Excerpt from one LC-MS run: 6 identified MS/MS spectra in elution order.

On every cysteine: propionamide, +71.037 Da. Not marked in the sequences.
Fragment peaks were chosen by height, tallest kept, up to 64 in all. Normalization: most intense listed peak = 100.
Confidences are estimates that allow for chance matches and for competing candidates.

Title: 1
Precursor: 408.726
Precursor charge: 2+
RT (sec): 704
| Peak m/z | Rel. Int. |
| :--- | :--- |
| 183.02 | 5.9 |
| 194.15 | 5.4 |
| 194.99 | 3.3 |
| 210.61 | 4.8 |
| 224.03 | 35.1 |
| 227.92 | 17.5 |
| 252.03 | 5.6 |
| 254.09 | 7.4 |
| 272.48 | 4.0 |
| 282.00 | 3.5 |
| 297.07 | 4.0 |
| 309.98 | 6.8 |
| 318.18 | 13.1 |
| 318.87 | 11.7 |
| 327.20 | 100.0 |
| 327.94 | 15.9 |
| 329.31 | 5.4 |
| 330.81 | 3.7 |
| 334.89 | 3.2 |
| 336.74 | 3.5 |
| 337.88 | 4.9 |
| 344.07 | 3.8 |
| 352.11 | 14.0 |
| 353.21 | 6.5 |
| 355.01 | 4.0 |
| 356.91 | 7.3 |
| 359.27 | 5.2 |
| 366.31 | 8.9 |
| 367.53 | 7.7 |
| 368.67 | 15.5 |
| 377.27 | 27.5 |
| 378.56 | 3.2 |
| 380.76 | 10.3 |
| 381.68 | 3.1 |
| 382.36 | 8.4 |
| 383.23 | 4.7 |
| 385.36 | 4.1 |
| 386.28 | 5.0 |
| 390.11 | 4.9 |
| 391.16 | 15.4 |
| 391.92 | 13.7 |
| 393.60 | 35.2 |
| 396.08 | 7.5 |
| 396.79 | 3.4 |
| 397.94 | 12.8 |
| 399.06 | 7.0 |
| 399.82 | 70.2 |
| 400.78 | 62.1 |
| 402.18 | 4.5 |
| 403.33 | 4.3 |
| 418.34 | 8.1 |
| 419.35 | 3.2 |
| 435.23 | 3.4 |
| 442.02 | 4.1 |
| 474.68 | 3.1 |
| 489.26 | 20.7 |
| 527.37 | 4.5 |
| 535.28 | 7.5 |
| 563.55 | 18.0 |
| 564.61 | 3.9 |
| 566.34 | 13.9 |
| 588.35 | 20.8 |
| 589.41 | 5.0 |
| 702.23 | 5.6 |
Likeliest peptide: LNVAENR as its M+1 isotope
P(correct): 0.90
Molecular formula: C33H58N12O12 | Source protein: Thioredoxin (Defa_26030, A0ABQ0EBY5) | Position in protein: 55-61
Identified fragments:
  227.92 b2
  327.20 b3
  418.34 y3
  419.35 y3 M+1
  489.26 y4
  527.37 b5
  588.35 y5
  589.41 y5 M+1

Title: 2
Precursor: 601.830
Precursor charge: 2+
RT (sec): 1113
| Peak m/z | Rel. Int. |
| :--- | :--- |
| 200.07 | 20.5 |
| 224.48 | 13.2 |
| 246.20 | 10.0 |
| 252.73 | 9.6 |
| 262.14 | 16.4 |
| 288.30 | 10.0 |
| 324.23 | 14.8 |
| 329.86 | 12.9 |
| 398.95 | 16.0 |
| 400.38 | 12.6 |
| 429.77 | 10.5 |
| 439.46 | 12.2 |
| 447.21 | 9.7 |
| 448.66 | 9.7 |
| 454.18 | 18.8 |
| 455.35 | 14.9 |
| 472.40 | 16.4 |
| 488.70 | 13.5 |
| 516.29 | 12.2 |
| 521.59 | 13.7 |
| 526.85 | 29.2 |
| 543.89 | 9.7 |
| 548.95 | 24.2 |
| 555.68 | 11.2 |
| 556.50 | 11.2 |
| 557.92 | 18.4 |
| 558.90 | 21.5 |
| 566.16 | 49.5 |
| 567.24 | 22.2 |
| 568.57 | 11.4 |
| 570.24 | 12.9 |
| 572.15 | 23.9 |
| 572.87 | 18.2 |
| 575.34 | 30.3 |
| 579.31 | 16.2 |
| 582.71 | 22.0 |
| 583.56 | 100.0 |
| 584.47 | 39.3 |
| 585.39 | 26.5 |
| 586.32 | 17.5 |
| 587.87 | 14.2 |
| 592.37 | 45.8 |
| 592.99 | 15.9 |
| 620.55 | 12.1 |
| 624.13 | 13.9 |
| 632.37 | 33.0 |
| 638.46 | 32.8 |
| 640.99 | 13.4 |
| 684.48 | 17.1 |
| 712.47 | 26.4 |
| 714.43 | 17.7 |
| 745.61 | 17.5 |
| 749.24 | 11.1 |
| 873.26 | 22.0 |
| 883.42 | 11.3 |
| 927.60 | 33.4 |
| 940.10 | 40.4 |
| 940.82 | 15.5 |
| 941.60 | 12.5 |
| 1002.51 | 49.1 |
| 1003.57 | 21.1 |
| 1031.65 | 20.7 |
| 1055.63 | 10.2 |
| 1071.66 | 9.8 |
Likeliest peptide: AKEQLAAVESR as its M+1 isotope
P(correct): 0.99
Molecular formula: C50H88N16O18 | Source protein: ATP synthase subunit b (atpF, A0ABQ0ECP7) | Position in protein: 88-98
Identified fragments:
  200.07 b2
  262.14 y2
  566.16 y10++
  570.24 b5
  592.37 parent-H2O++
  632.37 y6
  712.47 b7
  873.26 y8
  1002.51 y9
  1003.57 y9 M+1

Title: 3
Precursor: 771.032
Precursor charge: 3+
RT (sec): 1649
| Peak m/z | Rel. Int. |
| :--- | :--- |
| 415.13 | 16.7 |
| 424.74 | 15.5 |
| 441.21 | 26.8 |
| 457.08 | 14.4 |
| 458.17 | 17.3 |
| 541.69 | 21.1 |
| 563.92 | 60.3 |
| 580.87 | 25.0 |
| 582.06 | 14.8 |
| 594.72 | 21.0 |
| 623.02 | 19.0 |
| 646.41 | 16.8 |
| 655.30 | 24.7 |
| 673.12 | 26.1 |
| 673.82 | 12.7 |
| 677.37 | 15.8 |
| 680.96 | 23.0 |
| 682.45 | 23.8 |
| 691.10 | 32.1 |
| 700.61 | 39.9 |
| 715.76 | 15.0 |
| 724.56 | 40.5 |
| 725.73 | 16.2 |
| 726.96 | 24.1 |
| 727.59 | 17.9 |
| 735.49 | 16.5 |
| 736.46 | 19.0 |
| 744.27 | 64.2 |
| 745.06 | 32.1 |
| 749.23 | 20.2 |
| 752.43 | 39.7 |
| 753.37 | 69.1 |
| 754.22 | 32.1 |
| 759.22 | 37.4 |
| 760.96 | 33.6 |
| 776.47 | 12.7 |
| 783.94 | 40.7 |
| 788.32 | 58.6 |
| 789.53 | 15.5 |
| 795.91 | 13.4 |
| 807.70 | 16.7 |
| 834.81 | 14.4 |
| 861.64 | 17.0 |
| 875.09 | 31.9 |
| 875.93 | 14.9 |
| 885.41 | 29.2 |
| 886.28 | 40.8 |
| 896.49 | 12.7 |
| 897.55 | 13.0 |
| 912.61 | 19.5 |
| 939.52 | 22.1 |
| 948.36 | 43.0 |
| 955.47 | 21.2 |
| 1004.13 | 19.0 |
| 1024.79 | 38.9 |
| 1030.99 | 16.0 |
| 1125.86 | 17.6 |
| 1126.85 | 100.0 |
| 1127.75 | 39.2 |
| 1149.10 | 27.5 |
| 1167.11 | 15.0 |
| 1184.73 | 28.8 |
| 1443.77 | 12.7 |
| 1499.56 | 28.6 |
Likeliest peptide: SAEKQSIPASGQPGSPHEMESR as its M+1 isotope
P(correct): 0.90
Molecular formula: C94H152N30O36S | Source protein: Lysozyme inhibitor LprI-like N-terminal domain-containing protein (Defa_17180, A0ABQ0E9C6) | Position in protein: 34-55
Identified fragments:
  457.08 b9++
  563.92 y10++
  735.49 y14++
  744.27 b7
  783.94 y15++
  788.32 y6
  885.41 y7
  912.61 b9
  948.36 y18++
  955.47 y8-NH3
  1024.79 b20++
  1184.73 b12

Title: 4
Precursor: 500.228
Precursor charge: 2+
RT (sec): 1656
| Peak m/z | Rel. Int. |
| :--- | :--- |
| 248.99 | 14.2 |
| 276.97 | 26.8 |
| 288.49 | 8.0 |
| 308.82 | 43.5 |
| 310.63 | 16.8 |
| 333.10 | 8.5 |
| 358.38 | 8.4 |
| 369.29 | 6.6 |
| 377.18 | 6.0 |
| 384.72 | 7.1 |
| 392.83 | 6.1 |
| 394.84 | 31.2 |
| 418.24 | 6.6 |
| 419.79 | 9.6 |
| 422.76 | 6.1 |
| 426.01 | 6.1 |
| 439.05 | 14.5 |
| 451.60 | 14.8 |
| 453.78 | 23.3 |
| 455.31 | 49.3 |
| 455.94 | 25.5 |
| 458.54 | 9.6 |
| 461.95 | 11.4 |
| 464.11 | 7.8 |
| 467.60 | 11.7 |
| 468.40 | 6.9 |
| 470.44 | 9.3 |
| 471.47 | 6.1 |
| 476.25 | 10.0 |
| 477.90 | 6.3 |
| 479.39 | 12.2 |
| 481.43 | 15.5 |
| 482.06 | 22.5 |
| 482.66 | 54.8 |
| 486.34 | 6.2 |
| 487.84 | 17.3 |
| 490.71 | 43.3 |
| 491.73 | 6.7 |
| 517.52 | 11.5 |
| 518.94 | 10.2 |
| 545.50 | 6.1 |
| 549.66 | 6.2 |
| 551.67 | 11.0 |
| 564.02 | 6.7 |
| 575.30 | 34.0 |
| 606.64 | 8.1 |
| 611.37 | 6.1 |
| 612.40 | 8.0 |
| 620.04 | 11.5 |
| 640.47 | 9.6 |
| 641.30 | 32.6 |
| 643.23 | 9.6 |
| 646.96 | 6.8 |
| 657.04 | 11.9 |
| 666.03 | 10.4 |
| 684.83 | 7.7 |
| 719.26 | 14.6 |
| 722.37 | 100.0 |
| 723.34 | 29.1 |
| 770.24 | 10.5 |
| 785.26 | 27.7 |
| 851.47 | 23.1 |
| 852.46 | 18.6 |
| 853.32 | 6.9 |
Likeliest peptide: FEM[Oxidation]LEADK as its M+1 isotope
P(correct): 0.99
Molecular formula: C43H67N9O16S | Source protein: Adenylyl-sulfate reductase subunit beta (aprB, A0ABQ0E4E0) | Position in protein: 146-153
Identified fragments:
  276.97 b2
  288.49 y5++
  333.10 y3
  490.71 parent-H2O++
  575.30 y5
  719.26 b6-H2O
  722.37 y6
  723.34 y6 M+1
  851.47 y7

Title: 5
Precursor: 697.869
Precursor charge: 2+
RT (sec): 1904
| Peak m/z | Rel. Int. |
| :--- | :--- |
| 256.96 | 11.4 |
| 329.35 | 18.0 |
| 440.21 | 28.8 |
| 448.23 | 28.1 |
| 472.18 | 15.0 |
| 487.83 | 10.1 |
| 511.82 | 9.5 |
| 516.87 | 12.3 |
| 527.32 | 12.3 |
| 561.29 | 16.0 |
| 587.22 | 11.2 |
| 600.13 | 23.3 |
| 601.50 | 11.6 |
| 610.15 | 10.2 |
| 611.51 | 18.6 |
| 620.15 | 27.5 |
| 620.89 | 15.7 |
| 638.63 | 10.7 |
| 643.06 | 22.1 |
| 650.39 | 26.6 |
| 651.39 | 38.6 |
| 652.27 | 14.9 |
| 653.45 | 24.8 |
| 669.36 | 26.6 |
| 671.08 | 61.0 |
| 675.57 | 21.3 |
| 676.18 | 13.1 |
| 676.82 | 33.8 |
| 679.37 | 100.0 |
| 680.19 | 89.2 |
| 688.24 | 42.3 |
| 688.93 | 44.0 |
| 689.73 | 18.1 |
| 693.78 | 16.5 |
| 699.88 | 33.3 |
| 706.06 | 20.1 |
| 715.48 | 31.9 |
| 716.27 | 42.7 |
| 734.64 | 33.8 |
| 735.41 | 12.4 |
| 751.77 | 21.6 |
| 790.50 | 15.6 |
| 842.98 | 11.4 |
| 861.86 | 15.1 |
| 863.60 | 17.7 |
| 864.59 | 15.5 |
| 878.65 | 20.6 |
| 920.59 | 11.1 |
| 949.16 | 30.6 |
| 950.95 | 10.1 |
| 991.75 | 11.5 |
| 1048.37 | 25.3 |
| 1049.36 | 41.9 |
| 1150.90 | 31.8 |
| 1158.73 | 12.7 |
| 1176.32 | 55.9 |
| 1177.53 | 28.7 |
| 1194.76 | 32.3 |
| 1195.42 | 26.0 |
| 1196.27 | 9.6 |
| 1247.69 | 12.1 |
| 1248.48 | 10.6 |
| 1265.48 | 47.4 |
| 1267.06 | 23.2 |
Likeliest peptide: KATTEEFAAVQAK as its M+1 isotope
P(correct): 0.99
Molecular formula: C61H100N16O21 | Source protein: Nickel-dependent hydrogenase large subunit (Defa_13760, A0ABQ0E852) | Position in protein: 152-164
Identified fragments:
  587.22 y6
  643.06 b6-NH3
  688.24 parent-H2O++
  734.64 y7
  949.16 b9
  1048.37 b10
  1176.32 b11
  1194.76 y11
  1265.48 y12

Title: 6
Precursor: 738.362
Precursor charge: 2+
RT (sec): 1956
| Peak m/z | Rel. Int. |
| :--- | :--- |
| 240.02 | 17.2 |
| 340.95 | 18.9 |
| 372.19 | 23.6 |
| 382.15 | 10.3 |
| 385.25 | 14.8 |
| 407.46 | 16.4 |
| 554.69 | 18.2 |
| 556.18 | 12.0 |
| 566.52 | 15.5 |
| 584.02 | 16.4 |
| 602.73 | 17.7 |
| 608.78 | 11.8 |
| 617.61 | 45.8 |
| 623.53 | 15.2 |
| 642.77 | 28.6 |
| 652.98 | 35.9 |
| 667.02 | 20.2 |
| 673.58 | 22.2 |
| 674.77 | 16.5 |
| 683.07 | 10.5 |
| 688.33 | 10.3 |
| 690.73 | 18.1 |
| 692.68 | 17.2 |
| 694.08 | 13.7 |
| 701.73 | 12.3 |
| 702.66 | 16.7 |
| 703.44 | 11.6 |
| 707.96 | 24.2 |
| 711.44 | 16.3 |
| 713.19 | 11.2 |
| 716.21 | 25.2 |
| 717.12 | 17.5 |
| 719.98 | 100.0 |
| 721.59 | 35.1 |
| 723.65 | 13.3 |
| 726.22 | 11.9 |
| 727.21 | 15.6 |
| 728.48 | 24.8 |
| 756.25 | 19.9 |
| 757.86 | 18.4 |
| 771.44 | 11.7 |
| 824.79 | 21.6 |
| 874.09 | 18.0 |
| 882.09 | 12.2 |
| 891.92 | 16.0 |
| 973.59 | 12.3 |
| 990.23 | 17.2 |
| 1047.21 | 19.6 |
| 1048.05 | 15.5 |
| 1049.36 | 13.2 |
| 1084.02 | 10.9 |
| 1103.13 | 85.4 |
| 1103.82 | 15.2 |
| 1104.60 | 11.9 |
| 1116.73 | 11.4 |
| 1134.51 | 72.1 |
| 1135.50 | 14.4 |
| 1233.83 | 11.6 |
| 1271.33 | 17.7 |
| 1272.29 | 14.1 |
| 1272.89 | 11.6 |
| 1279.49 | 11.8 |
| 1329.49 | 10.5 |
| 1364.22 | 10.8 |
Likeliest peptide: GALVGSVM[Oxidation]ENEPAGK as its M+1 isotope
P(correct): 0.98
Molecular formula: C61H103N17O23S | Source protein: Probable periplasmic serine endoprotease DegP-like (Defa_11790, A0ABQ0E7R8) | Position in protein: 292-306
Identified fragments:
  340.95 b4
  372.19 y4
  584.02 b7
  617.61 y12++
  673.58 y13++
  713.19 b8-H2O
  990.23 y9
  1103.13 b11
  1134.51 y11
  1135.50 y11 M+1
  1271.33 b13
  1272.29 b13 M+1

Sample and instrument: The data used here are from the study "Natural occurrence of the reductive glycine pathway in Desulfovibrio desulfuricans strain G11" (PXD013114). Biological source: Desulfovibrio falkowii. Sample details: strain: G11 (DSM 7057); material: cells; medium: heterotrophic (acetate/H2/CO2/sulphate); time: late exponential phase. The peptides come from proteins digested with trypsin. Peptides were fragmented with CID and the spectra were recorded on LTQ Orbitrap. Low-resolution MS/MS; allow 0.5 m/z on fragment masses.